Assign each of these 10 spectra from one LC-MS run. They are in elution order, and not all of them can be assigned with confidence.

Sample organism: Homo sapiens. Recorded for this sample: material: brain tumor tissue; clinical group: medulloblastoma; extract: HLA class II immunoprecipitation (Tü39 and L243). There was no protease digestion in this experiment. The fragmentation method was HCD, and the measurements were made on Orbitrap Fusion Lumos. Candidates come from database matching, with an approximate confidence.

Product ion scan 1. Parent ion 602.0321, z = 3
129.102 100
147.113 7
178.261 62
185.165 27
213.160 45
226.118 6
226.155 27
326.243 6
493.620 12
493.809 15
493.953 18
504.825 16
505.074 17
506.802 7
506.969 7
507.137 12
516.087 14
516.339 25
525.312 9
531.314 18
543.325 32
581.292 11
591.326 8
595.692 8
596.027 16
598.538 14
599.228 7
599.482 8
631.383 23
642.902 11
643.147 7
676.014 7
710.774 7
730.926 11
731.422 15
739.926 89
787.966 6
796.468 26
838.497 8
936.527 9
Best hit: VLLPKKTESHKPGKNK
Posterior probability: 90%
Calculated monoisotopic mass: 1803.0731 Da | Precursor neutral mass: 1803.074 Da
Matched peaks:
mz,ion
147.113,y1
543.325,y5
739.926,y13^2
493.620,y13^3
796.468,y14^2
531.314,y14^3
213.160,b2
326.243,b3
631.383,b11^2
129.102,y1-18
730.926,y13-18^2
185.165,a2
596.027,prec-18^3
493.953,y13^3 M+1
731.422,y13-18^2 M+1

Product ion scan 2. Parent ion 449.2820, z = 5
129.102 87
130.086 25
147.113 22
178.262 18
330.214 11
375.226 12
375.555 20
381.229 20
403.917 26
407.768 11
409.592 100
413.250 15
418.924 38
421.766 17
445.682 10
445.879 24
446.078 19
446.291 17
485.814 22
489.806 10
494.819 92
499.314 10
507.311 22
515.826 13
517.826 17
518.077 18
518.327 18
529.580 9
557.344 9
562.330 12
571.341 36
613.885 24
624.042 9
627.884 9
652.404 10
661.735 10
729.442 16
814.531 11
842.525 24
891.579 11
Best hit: MKARRNKKQIPSFRKLIK
Posterior probability: 90%
Calculated monoisotopic mass: 2241.3732 Da | Precursor neutral mass: 2241.374 Da
Matched peaks:
mz,ion
147.113,y1
891.579,y7
446.291,y7^2
494.819,y8^2
330.214,y8^3
507.311,b8^2
571.341,b9^2
381.229,b9^3
627.884,b10^2
418.924,b10^3
624.042,b15^3
661.735,b16^3
129.102,y1-18
130.086,y1-17
485.814,y8-18^2
562.330,b9-18^2
445.682,prec-18^5
445.879,prec-17^5
729.442,internal PSFRKL
446.078,prec-17^5 M+1

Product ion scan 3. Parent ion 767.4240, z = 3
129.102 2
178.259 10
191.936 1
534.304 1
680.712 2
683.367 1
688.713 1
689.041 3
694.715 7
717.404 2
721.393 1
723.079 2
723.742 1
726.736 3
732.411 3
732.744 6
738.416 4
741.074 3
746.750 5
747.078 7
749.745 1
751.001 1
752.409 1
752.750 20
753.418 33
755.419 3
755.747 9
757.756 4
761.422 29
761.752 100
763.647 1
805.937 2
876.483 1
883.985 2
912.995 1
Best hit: LTYRRRLSYNTASNKTRLS
Posterior probability: 60%
Precursor neutral mass: 2299.250 Da
Matched peaks:
mz,ion
876.483,y8
805.937,y14^2
883.985,y15^2
534.304,b4
912.995,b15^2
761.422,prec-18^3
761.752,prec-17^3

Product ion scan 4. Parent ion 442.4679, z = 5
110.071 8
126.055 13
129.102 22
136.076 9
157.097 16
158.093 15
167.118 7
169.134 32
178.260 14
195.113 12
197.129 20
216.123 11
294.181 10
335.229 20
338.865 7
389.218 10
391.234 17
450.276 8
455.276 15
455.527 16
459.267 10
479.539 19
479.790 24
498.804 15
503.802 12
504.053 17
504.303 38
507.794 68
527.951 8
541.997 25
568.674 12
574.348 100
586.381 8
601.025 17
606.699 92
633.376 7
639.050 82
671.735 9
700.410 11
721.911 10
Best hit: VPPPPPIARAVVPSKRQRVSG
Posterior probability: 90%
Calculated monoisotopic mass: 2207.3015 Da | Precursor neutral mass: 2207.303 Da
Matched peaks:
mz,ion
459.267,y8^2
507.794,y9^2
338.865,y9^3
504.303,y14^3
541.997,y15^3
574.348,y16^3
606.699,y17^3
639.050,y18^3
197.129,b2
294.181,b3
391.234,b4
498.804,b10^2
633.376,y12-18^2
169.134,a2
167.118,internal PP-28
195.113,internal PP
389.218,internal PPPP

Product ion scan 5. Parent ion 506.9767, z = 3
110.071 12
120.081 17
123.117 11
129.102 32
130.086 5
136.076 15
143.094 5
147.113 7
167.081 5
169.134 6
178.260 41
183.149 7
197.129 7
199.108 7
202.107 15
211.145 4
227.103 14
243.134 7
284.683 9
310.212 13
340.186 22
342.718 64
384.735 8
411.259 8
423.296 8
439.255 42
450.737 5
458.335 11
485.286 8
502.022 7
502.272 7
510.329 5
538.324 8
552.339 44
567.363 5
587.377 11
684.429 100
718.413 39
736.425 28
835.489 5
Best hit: IPVIEPSVPELVVK
Posterior probability: 98%
Calculated monoisotopic mass: 1517.9069 Da | Precursor neutral mass: 1517.908 Da
Matched peaks:
mz,ion
147.113,y1
458.335,y4
587.377,y5
684.429,y6
342.718,y6^2
211.145,b2
310.212,b3
423.296,b4
552.339,b5
736.425,b7
835.489,b8
129.102,y1-18
130.086,y1-17
718.413,b7-18
183.149,a2
169.134,internal PV-28
197.129,internal PV
199.108,internal EP-28
227.103,internal EP
243.134,internal IE
340.186,internal IEP
439.255,internal PVIE
538.324,internal PELVV

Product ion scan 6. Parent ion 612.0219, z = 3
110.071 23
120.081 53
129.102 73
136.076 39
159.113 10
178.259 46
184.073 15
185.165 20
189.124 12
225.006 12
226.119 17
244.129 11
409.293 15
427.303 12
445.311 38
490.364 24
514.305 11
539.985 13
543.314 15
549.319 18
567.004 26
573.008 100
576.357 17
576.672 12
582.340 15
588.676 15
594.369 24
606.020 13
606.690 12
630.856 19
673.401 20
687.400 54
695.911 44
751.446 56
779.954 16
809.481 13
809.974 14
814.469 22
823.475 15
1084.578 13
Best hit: ARVWSLMRFLIKGSVA
Posterior probability: 90%
Calculated monoisotopic mass: 1833.0447 Da | Precursor neutral mass: 1833.044 Da
Matched peaks:
mz,ion
189.124,y2
630.856,b10^2
687.400,b11^2
751.446,b12^2
779.954,b13^2
823.475,b14^2
814.469,b14-18^2
606.020,prec-18^3
226.119,internal GSV-18
244.129,internal GSV
120.081,immonium F

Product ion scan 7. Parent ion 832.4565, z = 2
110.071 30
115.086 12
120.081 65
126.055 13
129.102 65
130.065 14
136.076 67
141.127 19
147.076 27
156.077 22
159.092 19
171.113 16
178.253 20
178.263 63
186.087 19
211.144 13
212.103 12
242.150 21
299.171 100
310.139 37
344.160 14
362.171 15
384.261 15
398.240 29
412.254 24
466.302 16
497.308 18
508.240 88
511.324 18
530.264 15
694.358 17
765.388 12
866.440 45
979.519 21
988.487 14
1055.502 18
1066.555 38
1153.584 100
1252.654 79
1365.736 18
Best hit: IGQIVSSITASLRFDG
Posterior probability: 99%
Calculated monoisotopic mass: 1662.8941 Da | Precursor neutral mass: 1662.898 Da
Matched peaks:
mz,ion
694.358,y6
765.388,y7
866.440,y8
979.519,y9
1066.555,y10
1153.584,y11
1252.654,y12
1365.736,y13
171.113,b2
299.171,b3
412.254,b4
511.324,b5
384.261,a4
186.087,internal GQ
242.150,internal QI
398.240,internal GQIV
120.081,immonium F

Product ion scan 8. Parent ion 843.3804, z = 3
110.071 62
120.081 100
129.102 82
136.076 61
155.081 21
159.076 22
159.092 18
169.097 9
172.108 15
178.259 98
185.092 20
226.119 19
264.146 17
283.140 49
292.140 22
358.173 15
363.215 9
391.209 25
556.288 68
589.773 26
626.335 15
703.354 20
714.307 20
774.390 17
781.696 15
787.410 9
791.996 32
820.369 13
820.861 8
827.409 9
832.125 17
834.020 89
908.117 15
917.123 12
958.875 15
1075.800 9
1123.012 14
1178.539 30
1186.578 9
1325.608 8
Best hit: DAPGQYGAYFHDDGFLAFPGHVF
Posterior probability: 60%
Precursor neutral mass: 2527.119 Da
Matched peaks:
mz,ion
556.288,y5
703.354,y6
774.390,y7
1123.012,y20^2
159.076,a2
226.119,internal APG
283.140,internal PGQ
292.140,internal PGH
391.209,internal PGHV
110.071,immonium H
120.081,immonium F
136.076,immonium Y

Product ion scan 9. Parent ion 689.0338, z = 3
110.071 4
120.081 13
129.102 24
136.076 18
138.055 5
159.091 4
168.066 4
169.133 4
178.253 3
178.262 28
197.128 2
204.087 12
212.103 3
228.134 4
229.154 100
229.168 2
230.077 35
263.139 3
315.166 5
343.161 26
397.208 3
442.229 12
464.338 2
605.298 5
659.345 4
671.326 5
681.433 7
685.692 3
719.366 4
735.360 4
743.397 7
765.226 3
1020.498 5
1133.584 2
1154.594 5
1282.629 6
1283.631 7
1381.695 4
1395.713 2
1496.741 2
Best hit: DNLVYVYNLGTKDVEIPL
Posterior probability: 90%
Calculated monoisotopic mass: 2064.0779 Da | Precursor neutral mass: 2064.080 Da
Matched peaks:
mz,ion
229.154,y2
230.077,b2
343.161,b3
442.229,b4
605.298,b5
315.166,a3
228.134,internal NL
263.139,internal VY
136.076,immonium Y

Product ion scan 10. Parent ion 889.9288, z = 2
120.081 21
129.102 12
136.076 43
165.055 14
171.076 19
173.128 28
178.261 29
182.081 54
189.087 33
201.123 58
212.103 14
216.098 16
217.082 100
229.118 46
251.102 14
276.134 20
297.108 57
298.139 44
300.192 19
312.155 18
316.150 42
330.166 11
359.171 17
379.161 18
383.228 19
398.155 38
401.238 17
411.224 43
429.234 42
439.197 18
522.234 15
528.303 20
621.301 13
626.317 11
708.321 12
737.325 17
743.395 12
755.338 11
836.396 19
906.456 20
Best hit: VESLVSQYFQTVTDY
Posterior probability: 99%
Calculated monoisotopic mass: 1777.8410 Da | Precursor neutral mass: 1777.843 Da
Matched peaks:
mz,ion
182.081,y1
297.108,y2
398.155,y3
229.118,b2
316.150,b3
429.234,b4
528.303,b5
743.395,b7
906.456,b8
708.321,y6-18
298.139,b3-18
411.224,b4-18
201.123,a2
401.238,a4
189.087,internal ES-28
216.098,internal SQ
217.082,internal ES
276.134,internal FQ
300.192,internal SLV
312.155,internal ESL-18
330.166,internal ESL
379.161,internal SQY
439.197,internal QYF
120.081,immonium F
136.076,immonium Y